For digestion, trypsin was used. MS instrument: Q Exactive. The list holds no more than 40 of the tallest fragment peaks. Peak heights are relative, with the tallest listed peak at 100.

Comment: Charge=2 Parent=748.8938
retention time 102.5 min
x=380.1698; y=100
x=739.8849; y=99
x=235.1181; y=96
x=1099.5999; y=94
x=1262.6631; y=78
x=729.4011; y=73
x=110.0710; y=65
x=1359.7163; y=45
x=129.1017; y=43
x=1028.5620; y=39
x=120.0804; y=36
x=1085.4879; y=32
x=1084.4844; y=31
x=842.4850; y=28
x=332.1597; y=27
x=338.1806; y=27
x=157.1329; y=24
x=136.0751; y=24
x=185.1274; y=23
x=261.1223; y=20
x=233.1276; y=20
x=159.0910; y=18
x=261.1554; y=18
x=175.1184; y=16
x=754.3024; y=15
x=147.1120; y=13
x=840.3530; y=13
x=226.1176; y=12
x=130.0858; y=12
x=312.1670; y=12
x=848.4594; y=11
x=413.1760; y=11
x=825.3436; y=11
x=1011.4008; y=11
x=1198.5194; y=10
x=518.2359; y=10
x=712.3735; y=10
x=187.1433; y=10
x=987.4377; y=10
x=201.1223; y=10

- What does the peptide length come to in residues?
  Peptide length = 13 residues.

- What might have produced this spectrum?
  HPYAWLPFGVGPR
Match confidence: 99%

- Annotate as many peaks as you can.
  110.07: imm H, 120.08: imm F, 136.08: imm Y, 159.09: imm W, 175.12: y(1), 233.13: int(PY-CO), 235.12: b(2), 261.12: int(PY), 312.17: y(3)-NH3, 332.16: int(PYA), 380.17: b(3)-H2O, 518.24: int(PYAW), 712.37: y(7)-NH3, 729.40: y(7), 739.88: prec-H2O²⁺, 842.49: y(8), 1028.56: y(9), 1099.60: y(10), 1262.66: y(11), 1359.72: y(12)

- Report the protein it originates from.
  CYP3A (MEDL_13634, A0A8S3QVL4), residues 443 to 455.

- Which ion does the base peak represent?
  It is b(3)-H2O at m/z 380.1698: the first 3 residues (HPY), charge 1+ after loss of water.